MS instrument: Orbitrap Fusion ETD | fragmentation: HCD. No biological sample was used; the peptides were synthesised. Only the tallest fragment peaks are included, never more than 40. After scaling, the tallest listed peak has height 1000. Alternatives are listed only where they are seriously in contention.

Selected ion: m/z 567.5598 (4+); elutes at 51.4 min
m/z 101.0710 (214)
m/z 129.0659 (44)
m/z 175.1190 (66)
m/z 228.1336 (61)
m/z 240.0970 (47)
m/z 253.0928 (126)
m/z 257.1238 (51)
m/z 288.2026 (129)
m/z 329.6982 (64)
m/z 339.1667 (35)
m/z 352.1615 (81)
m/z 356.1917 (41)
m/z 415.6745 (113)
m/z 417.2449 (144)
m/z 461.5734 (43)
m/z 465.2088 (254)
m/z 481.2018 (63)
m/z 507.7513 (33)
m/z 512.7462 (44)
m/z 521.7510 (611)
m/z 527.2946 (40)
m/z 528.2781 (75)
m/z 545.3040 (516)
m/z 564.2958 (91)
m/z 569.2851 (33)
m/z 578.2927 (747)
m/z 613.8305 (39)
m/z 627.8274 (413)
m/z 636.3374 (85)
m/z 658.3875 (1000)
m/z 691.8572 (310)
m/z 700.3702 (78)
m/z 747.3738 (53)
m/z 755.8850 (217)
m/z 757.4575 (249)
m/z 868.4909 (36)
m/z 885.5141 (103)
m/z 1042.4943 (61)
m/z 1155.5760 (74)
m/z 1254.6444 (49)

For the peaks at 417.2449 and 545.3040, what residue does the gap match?
Gap of 128.0591 observed, consistent with residue mass 128.0586 for glutamine (Q).

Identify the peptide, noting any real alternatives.
DHVEPDHVLIVQQVLQELR - 99%

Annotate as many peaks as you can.
175.12 → y1
288.20 → y2
417.24 → y3
545.30 → y4
658.39 → y5
329.70 → y5++
757.46 → y6
885.51 → y7
253.09 → b2
352.16 → b3
481.20 → b4
415.67 → b7++
465.21 → b8++
1042.49 → b9
521.75 → b9++
1155.58 → b10
578.29 → b10++
1254.64 → b11
627.83 → b11++
691.86 → b12++
461.57 → b12+++
755.89 → b13++
527.29 → y4-H2O
528.28 → y4-NH3
868.49 → y7-NH3
512.75 → b9-H2O++
569.29 → b10-H2O++
747.37 → b13-NH3++
228.13 → internal VQ
257.12 → internal QQ
356.19 → internal VQQ
101.07 → imm(Q)

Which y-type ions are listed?
y1, y2, y3, y4, y5, y6 and y7.